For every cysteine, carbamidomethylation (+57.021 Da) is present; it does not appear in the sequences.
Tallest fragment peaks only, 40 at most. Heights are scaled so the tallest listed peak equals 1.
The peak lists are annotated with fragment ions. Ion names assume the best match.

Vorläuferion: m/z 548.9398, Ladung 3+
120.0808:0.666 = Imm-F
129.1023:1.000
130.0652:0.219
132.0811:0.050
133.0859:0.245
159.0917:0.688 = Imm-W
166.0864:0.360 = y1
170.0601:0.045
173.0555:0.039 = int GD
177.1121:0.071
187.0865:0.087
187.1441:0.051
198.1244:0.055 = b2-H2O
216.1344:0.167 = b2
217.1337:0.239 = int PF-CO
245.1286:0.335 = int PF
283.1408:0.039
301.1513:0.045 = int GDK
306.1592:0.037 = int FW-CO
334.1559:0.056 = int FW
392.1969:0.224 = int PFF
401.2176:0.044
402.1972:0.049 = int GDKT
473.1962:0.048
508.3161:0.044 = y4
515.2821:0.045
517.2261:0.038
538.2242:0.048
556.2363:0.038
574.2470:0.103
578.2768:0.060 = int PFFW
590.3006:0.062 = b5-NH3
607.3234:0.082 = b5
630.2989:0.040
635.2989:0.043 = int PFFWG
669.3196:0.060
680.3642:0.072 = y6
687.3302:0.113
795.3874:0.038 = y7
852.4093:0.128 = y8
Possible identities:
* SKPFFWGDGDKTLF (prob. 99%)
Monoisotopic mass: 1643.7984 Da
Intensity explained: 59%
Bond coverage: 7 of 13
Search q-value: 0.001
From protein: Cytochrome c oxidase subunit 13, mitochondrial (COX13, P32799)
Neutral mass: 1643.798 Da
Cleavage: one end was not made by the enzyme
Residues whose order the peaks leave open: S1-K2, P3-F5, G9-D10, K11-L13

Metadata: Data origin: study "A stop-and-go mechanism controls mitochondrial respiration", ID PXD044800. Origin (species): Saccharomyces cerevisiae. Experimental condition: material: mitochondria. The sample was digested using trypsin. Instrument for these spectra: Orbitrap Exploris 480.